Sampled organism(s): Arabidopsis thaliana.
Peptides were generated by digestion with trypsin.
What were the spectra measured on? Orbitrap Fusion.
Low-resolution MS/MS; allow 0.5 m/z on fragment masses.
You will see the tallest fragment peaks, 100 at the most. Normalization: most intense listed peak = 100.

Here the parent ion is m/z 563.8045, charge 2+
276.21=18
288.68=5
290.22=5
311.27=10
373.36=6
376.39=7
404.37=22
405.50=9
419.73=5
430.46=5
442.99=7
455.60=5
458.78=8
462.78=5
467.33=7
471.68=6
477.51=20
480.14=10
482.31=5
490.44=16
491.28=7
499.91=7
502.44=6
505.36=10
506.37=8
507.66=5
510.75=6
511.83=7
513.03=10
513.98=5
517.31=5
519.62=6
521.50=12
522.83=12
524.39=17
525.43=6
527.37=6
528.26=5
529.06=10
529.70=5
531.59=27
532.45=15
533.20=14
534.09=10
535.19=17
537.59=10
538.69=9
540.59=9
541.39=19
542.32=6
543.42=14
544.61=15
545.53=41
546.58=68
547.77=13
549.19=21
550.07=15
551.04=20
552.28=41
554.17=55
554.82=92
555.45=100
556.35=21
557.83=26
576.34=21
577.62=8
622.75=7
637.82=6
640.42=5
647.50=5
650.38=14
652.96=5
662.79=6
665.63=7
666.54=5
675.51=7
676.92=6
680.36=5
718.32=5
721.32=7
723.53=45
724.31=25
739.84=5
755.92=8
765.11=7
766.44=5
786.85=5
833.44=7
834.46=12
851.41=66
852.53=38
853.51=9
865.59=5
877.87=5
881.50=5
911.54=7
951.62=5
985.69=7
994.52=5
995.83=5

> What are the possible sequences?
1. FKQFVSQSR - high, 98%

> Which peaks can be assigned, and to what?
m/z 576.34: y5
m/z 723.53: y6
m/z 851.41: y7
m/z 490.44: y8 2+
m/z 276.21: b2
m/z 404.37: b3
m/z 650.38: b5
m/z 865.59: b7
m/z 833.44: y7-H2O
m/z 834.46: y7-NH3
m/z 376.39: a3
m/z 554.82: p-H2O 2+
m/z 852.53: y7 13C

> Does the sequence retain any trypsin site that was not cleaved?
Yes, 1: after K2.

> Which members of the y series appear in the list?
y5, y6, y7 and y8.